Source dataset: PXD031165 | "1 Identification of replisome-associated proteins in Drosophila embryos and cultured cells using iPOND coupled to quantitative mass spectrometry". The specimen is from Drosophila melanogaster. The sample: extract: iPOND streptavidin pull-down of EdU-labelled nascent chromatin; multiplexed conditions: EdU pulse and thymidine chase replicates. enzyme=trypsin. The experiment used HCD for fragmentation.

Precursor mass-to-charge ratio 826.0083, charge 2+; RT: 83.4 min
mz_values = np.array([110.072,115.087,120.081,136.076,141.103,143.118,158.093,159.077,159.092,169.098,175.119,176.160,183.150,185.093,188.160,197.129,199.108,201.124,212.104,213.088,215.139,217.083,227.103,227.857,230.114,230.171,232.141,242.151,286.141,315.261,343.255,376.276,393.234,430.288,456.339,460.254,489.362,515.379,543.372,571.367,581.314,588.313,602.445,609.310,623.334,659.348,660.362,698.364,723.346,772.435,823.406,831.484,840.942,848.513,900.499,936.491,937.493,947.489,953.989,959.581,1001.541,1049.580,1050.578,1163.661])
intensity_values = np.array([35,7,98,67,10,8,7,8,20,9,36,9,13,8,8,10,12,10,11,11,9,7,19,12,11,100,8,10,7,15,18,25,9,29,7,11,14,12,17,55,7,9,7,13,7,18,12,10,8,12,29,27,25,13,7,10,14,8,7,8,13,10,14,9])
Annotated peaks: 376.276 y1 +K[TMT6plex], 489.362 y2 +L, 602.445 y3 +L, 393.234 b1 +[TMT6plex]-Y, 609.310 b3 +SE, 823.406 b5 +VD, 936.491 b6 +I, 1049.580 b7 +I, 581.314 a3, 136.076 immonium Y, 230.171 tag ion
Likeliest peptide: [TMT6plex]-YSEVDIILLK[TMT6plex]
Est. probability: 0.99
Modified residues: a TMT 6/10/11-plex tag on the N-terminus and a TMT 6/10/11-plex tag on K10; Calculated monoisotopic mass: 1650.0010 Da; Mass error: +0.7 ppm; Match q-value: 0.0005; Species: Drosophila melanogaster; Neutral mass: 1650.002 Da; Order not shown by the fragments: S2-E3, V4-D5